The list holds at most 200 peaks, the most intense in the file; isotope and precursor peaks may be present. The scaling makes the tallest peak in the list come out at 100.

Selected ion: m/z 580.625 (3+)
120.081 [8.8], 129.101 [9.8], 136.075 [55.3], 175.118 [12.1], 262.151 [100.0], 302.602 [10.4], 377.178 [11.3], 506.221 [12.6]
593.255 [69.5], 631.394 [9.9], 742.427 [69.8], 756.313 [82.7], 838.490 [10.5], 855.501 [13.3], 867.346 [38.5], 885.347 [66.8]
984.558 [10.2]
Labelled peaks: y1 at 175.118, y2 at 262.151, y3 at 377.178, y4 at 506.221, y5 at 593.255, y6 at 756.313, y7 at 885.347, b7 at 742.427, b8 at 855.501, b9 at 984.558, y7-H2O at 867.346, b2-H2O++ at 120.081, b8-NH3 at 838.490, Imm-Y at 136.075
Sequences that fit:
- KQPLFAGIEYSEDSR (0.99)
Mods: none
Monoisotopic mass: 1738.8526 Da
Matched intensity: 95%
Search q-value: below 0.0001
Measured neutral mass: 1738.853 Da

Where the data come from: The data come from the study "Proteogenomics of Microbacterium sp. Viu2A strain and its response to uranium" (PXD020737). Material from Microbacterium sp. was analysed. The sample: strain: Viu2A. Digest: trypsin. MS instrument: Q Exactive HF.